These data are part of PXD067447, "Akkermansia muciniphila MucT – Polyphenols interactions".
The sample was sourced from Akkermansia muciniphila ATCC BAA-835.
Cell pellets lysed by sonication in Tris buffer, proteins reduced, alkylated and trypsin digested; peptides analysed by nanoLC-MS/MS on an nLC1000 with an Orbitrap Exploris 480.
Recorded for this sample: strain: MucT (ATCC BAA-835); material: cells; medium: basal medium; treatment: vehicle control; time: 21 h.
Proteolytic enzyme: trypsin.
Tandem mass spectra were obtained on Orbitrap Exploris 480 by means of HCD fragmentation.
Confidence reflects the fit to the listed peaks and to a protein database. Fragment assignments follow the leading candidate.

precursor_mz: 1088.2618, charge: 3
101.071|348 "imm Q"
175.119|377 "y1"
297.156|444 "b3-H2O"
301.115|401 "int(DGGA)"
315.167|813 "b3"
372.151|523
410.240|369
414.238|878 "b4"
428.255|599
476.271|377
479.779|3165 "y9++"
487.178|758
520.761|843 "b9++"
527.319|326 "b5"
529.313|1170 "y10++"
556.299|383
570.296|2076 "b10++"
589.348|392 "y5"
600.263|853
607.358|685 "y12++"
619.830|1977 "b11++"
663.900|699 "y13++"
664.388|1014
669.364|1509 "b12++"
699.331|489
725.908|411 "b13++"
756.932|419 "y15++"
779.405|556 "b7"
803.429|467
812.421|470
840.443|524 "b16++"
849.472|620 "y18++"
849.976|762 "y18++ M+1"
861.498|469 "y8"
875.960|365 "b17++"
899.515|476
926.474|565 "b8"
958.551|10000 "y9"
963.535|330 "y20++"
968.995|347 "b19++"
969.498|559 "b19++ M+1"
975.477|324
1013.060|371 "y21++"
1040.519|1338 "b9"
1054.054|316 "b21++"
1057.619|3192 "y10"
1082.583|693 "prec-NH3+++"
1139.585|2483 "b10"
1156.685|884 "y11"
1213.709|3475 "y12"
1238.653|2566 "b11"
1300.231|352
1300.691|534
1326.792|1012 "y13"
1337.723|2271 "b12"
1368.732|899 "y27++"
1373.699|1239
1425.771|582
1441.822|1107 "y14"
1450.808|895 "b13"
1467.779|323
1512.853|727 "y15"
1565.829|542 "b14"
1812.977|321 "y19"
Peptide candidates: {"VSQVIHDFNVVVIDGGAADLGVVPGSKLAVMR": 0.99}
Molecular formula: C145H240N40O43S
Calculated mass: 3261.7544 Da
Precursor mass error: +2.8 ppm
Cleavages seen: 22 of 31
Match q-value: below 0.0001
Measured neutral mass: 3261.764 Da